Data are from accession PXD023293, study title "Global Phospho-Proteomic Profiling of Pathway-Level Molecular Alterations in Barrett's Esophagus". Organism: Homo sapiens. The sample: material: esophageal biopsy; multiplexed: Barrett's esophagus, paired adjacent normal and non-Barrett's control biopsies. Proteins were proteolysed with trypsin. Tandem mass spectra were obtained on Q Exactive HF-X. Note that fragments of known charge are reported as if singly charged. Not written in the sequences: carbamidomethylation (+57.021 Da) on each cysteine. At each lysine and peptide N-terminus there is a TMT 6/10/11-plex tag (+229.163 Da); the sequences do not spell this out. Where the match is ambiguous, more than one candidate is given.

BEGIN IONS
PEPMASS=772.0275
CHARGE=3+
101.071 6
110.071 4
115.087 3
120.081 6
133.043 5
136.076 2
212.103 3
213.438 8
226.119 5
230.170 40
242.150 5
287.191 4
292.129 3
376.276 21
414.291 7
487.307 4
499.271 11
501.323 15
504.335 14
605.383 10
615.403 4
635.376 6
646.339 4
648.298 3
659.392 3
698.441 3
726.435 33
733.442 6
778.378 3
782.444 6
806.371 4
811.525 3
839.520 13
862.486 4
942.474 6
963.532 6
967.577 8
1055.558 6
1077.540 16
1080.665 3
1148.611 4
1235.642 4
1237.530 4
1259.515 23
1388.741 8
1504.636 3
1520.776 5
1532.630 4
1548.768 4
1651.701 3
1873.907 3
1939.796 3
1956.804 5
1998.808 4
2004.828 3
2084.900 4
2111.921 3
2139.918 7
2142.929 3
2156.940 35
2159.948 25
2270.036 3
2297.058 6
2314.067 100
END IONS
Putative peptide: GSCNTTGAGSDICFMQK plus a sodium ion in place of a proton (+21.982 Da), site not determined (90%)
Protein: Plakophilin-1 (PKP1, Q13835)
Location: 133-149
Neutral mass: 2313.061 Da
Ions assigned: 2314.067: precursor, 230.170: intact tag, 1259.515: b11, 376.276: y1, 504.335: y2, 942.474: y5, 782.444: y4, 101.071: immonium Q, 120.081: immonium F, 635.376: y3, 1055.558: y6, 133.043: immonium C(cam), 487.307: y2-17, 1532.630: b13, 287.191: b1, 1504.636: a13, 648.298: b4